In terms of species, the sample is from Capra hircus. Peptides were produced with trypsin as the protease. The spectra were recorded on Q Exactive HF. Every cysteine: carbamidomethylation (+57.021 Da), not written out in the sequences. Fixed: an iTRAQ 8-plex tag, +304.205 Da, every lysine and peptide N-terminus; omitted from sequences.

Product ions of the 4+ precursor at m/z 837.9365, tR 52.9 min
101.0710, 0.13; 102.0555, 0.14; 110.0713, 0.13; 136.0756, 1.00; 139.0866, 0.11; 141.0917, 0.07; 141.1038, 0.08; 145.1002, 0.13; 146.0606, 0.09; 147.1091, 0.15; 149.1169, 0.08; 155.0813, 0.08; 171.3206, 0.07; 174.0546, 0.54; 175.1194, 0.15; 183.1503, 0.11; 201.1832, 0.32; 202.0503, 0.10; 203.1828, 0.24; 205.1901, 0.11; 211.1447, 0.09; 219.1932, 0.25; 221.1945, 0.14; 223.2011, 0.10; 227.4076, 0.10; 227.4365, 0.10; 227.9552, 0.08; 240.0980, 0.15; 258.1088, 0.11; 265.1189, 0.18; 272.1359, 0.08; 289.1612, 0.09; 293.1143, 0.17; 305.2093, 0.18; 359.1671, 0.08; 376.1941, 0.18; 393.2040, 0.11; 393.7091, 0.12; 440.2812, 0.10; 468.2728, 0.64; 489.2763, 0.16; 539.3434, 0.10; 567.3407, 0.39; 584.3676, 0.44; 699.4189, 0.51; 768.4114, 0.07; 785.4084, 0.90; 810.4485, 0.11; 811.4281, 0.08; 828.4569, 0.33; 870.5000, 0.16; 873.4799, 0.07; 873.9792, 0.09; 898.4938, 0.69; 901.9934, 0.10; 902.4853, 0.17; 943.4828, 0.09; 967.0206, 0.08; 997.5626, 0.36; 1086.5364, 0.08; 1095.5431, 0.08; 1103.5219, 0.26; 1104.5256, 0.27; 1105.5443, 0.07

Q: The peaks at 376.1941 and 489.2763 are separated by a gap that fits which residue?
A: Measured gap 113.0822 versus residue mass 113.0841: a match to leucine or isoleucine (L/I).

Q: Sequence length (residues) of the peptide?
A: 22 residues.

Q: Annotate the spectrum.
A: y1+ +R (175.1194), y2+ +N (289.1612), y3+ +S (376.1941), y4+ +L (489.2763), y6+ +PI (699.4189), y7+ +E (828.4569), y8+ +D (943.4828), y9+ +C (1103.5219), y10++ +K (768.4114), y12++ +PL (873.4799), y13++ +G (901.9934), b1+ +Y (468.2728), b2+ +V (567.3407), b3+ +W[Dioxidation] (785.4084), b4+ +L (898.4938), b5+ +V (997.5626), y2-NH3+ (272.1359), y3-NH3+ (359.1671), y7-H2O+ (810.4485), y7-NH3+ (811.4281), y16-NH3++ (1086.5364), a1+ (440.2812), a2+ (539.3434), a4+ (870.5000), int GP (155.0813), int PL-CO (183.1503), int PL (211.1447), int EQ-H2O (240.0980), int EQ (258.1088), int YE-CO (265.1189), int YE (293.1143), imm Q (101.0710), imm E (102.0555), imm Y (136.0756), y12++ isotope (873.9792), y9+ isotope (1104.5256)

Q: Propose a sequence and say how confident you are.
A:
- YVW[Dioxidation]LVYEQEGPLKCDEPILSNR [90%]

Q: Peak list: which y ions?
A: y1, y2, y3, y4, y6, y7, y8, y9, y10, y12 and y13.

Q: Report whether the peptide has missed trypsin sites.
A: Cleavage was missed after K13, for a total of 1.